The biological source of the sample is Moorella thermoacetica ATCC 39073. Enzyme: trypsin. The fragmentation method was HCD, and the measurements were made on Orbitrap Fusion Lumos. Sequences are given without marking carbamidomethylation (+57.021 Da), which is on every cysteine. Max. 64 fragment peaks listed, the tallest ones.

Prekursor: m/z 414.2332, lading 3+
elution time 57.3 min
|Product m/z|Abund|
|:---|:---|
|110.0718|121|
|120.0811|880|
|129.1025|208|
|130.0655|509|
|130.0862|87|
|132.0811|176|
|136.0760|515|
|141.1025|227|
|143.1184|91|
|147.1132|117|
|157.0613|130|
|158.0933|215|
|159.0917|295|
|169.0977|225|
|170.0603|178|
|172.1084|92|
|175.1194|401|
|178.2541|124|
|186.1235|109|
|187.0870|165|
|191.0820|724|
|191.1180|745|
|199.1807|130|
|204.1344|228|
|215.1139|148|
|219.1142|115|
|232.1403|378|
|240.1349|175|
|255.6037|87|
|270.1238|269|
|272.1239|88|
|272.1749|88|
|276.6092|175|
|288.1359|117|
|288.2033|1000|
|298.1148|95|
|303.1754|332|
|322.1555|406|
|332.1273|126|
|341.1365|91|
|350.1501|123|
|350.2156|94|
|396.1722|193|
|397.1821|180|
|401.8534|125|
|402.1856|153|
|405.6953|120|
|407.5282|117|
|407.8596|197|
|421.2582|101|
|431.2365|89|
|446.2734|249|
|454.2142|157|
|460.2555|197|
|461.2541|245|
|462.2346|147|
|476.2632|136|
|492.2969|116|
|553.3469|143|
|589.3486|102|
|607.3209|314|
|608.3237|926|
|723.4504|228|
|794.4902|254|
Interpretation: YWPAAVHLVGK - 0.99
Chemical formula: C61H89N15O13; Precursor error: +1.1 ppm; Bond coverage: 6 of 10; Observed mass: 1239.678 Da; Stretches of unproven order: Y1-W2, A5-V6, H7-V9
Identified fragments:
* 110.0718 = Imm-H
* 129.1025 = y_1-18
* 130.0862 = y_1-17
* 136.0760 = Imm-Y
* 147.1132 = y_1
* 159.0917 = Imm-W
* 186.1235 = y_2-18
* 204.1344 = y_2
* 322.1555 = a_2
* 350.1501 = b_2
* 446.2734 = y_9^2
* 553.3469 = y_5
* 723.4504 = y_7
* 794.4902 = y_8